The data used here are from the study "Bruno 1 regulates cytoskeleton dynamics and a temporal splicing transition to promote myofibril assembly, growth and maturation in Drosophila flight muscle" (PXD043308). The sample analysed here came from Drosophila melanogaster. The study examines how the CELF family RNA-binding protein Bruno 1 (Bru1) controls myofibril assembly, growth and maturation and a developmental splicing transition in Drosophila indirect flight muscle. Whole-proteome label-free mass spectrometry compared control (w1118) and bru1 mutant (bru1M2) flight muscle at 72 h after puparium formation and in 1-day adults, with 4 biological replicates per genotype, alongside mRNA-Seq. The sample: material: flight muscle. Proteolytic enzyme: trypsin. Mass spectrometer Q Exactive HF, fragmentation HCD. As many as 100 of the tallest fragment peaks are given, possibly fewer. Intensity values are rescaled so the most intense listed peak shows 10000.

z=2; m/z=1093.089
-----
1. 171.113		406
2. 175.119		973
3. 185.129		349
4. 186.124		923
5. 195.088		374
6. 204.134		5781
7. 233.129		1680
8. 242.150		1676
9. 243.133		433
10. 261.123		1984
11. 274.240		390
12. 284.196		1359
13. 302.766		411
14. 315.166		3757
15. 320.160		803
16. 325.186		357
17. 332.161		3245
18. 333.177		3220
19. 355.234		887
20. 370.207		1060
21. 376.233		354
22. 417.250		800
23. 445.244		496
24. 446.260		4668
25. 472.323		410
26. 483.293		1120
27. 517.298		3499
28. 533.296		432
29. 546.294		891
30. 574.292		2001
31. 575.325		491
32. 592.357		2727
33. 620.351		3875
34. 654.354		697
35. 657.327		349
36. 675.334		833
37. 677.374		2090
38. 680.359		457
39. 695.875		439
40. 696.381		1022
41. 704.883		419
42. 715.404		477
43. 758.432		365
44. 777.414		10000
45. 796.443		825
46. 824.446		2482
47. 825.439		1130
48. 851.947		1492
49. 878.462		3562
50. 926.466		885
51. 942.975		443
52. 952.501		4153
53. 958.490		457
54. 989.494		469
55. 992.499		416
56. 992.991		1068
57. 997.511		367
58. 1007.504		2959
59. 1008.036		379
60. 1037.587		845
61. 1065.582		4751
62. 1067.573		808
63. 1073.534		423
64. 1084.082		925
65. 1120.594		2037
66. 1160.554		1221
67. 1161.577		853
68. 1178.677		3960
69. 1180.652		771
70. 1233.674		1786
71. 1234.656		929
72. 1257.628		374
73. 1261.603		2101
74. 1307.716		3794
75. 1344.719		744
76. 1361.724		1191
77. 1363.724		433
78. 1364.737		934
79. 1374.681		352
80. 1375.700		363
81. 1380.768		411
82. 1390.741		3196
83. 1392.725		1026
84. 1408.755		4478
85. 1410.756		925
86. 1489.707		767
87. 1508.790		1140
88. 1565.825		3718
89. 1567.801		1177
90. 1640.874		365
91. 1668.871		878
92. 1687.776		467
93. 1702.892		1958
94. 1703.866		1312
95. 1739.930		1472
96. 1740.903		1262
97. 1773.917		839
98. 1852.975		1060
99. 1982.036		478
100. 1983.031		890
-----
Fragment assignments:
| m/z | ion |
|---|---|
| 204.134 | y2 +GK |
| 333.177 | y3 +E |
| 446.260 | y4 +L |
| 517.298 | y5 +A |
| 680.359 | y6 +Y |
| 777.414 | y7 +P |
| 878.462 | y8 +T |
| 1007.504 | y9 +E |
| 1120.594 | y10 +I |
| 1233.674 | y11 +L |
| 1361.724 | y12 +Q |
| 1508.790 | y13 +F |
| 1565.825 | y14 +G |
| 1702.892 | y15 +H |
| 851.947 | y15^2+ |
| 1773.917 | y16 +A |
| 1008.036 | y18^2+ +IQ |
| 171.113 | b2 +GL |
| 284.196 | b3 +I |
| 483.293 | b5 +QA |
| 620.351 | b6 +H |
| 677.374 | b7 +G |
| 824.446 | b8 +F |
| 952.501 | b9 +Q |
| 1065.582 | b10 +L |
| 533.296 | b10^2+ |
| 1178.677 | b11 +I |
| 1307.716 | b12 +E |
| 654.354 | b12^2+ |
| 1408.755 | b13 +T |
| 704.883 | b13^2+ |
| 1668.871 | b15 +PY |
| 1739.930 | b16 +A |
| 1852.975 | b17 +L |
| 1982.036 | b18 +E |
| 186.124 | y2-H2O |
| 315.166 | y3-H2O |
| 989.494 | y9-H2O |
| 1344.719 | y12-NH3 |
| 942.975 | y17-NH3^2+ |
| 1390.741 | b13-H2O |
| 695.875 | b13-H2O^2+ |
| 592.357 | a6 |
| 796.443 | a8 |
| 1037.587 | a10 |
| 1380.768 | a13 |
| 1640.874 | a15 |
| 1084.082 | p-H2O^2+ |
| 185.129 | internal AL |
| 195.088 | internal HG |
| 233.129 | internal PY-CO |
| 242.150 | internal IQ |
| 243.133 | internal IE |
| 261.123 | internal PY |
| 332.161 | internal PYA |
| 355.234 | internal LIQ |
| 445.244 | internal PYAL |
| 1983.031 | b18 13C |
Top hit: GLIQAHGFQLIETPYALEGK 99%
Modified residues: none
Elemental formula: C101H157N25O29
Calculated monoisotopic mass: 2184.1579 Da
Share of listed intensity explained: 78%
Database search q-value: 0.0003
Organism: Drosophila melanogaster